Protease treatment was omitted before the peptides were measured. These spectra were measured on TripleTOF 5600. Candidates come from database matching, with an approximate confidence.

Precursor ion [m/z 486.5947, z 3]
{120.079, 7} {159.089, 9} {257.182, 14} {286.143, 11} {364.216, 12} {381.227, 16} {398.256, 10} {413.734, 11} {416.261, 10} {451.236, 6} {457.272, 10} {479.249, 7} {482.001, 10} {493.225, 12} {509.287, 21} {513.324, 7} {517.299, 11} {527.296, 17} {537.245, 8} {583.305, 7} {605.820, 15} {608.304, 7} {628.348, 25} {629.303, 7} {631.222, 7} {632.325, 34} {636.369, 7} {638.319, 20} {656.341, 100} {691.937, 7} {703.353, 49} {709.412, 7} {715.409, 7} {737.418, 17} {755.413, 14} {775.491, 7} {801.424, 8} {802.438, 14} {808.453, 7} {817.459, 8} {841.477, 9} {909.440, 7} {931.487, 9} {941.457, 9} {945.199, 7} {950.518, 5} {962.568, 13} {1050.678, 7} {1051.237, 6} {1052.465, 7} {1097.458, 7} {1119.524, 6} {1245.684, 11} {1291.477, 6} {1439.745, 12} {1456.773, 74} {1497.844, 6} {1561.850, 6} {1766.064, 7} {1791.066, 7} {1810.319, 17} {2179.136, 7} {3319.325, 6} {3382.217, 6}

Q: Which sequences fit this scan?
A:
#1 ERIQEVADELQK (high, 99%)

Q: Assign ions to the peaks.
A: 656.34 is b5+; 703.35 is y6+; 632.33 is y5+; 628.35 is a5+; 509.29 is b4-H2O+; 638.32 is b5-H2O+; 527.30 is b4+; 737.42 is b6-H2O+; 381.23 is b3-H2O+; 802.44 is y7+; 755.41 is b6+; 517.30 is y4+; 413.73 is b7++; 286.14 is b2+; 398.26 is internal-RIQ; 941.46 is b8+; 931.49 is y8+; 1052.47 is b9-H2O+; 808.45 is b7-H2O+; 583.31 is b10-H2O++

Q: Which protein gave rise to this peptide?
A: ADP-ribosylation factor 4 (ARF4, P18085), residues 98 to 109.

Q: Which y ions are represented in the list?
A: y4, y5, y6, y7 and y8.

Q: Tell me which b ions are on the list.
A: b2, b4, b5, b6, b7 and b8.